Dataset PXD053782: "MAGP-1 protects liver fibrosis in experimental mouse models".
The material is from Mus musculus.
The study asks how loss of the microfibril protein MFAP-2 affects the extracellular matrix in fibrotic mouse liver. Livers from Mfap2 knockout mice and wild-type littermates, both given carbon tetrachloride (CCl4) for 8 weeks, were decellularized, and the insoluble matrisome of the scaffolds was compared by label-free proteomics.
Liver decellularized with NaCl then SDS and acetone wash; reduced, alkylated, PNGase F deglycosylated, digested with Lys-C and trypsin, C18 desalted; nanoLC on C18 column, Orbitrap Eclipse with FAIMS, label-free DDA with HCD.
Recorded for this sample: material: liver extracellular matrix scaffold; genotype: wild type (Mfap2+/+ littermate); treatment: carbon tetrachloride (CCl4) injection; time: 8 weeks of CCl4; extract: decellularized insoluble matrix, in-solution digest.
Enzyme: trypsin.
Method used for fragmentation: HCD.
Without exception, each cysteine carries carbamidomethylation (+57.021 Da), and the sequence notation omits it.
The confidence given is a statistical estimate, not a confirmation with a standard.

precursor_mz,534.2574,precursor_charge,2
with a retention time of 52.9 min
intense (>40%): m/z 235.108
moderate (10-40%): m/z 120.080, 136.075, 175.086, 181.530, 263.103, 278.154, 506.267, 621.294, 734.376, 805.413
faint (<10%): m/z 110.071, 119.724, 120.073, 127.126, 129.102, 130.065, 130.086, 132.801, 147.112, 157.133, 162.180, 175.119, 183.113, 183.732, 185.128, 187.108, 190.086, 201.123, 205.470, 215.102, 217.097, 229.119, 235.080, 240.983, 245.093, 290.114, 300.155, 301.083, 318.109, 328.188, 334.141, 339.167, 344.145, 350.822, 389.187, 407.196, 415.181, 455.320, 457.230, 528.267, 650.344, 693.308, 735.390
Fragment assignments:
120.080  immonium F
129.102  y1-18
130.086  y1-17
147.112  y1
157.133  internal AL-28
185.128  internal AL
187.108  internal DV-28
201.123  internal LD-28
215.102  internal DV
229.119  internal LD
235.108  a2
245.093  b2-18
263.103  b2
278.154  y2
300.155  internal ALD
328.188  internal LDV
334.141  b3
344.145  internal DVE
389.187  y3-18
407.196  y3
457.230  internal LDVE
506.267  y4
621.294  y5
734.376  y6
805.413  y7
Putative peptide: DFALDVEMK 0.99
Modifications: none
Formula: C47H74N10O16S
Source protein: Fibulin-2 (Fbln2, P37889)
Neutral mass: 1066.500 Da